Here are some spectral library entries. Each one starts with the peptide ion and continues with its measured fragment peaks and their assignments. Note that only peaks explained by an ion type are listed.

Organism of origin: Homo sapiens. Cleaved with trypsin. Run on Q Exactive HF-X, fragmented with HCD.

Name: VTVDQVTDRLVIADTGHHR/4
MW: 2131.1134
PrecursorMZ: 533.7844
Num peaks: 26
173.128 100 a2
175.119 36 y1
183.112 19 b2-18
201.123 62 b2
216.098 10 int(DQ-28)
225.121 8 y3^2
244.093 16 int(DQ)
304.155 19 y5^2
312.176 9 y2
343.160 11 int(VDQ)
397.188 10 y7^2
453.727 8 y8^2
506.257 9 y4
573.309 8 y15^3
607.303 25 y5
611.643 10 y16^3
637.853 13 y11^2
644.671 10 y17^3
722.329 20 y6
745.892 29 y13^2
793.361 26 y7
795.430 32 y14^2
859.452 19 y15^2
906.452 19 y8
908.461 9 y16-17^2
916.970 49 y16^2
Probability: 99%

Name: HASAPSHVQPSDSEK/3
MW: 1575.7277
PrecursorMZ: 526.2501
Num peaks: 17
110.071 100 H immonium
129.102 67 y1-18
130.086 19 y1-17
147.113 42 y1
181.108 24 a2
209.103 39 b2
258.145 14 y2-18
276.153 10 y2
344.659 45 b7^2
363.187 11 y3
458.227 18 b9^2
533.243 18 b6-18
605.785 15 y11^2
662.296 35 y6
684.828 12 y13^2
773.327 16 y7-17
889.424 15 y8
Probability: 99%

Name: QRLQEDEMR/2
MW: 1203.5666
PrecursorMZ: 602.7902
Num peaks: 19
84.045 14 E-18 immonium
86.097 41 L/I immonium
101.071 17 a1
104.053 12 M immonium
112.087 11 R-17 immonium
158.093 12 y1-17
175.119 67 y1
285.165 12 b2
289.130 11 y2-17
306.160 100 y2
435.201 56 y3
550.227 11 y4
593.786 96 prec-18^2
655.350 9 b5
770.373 48 b6
807.331 10 y6
899.422 43 b7
920.411 19 y7
1030.459 11 b8
Probability: 99%

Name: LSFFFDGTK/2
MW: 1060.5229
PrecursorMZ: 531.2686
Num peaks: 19
74.061 3 T immonium
84.081 8 K-17 immonium
86.097 100 L/I immonium
88.040 3 D immonium
120.081 36 F immonium
129.102 15 y1-18
130.086 4 y1-17
147.113 10 y1
173.128 14 a2
183.112 3 b2-18
201.123 10 b2
207.112 3 int(SF-28)
235.107 3 int(SF)
305.181 7 y3
420.206 4 y4
567.275 8 y5
714.340 8 y6
861.416 7 y7
948.450 10 y8
Probability: 99%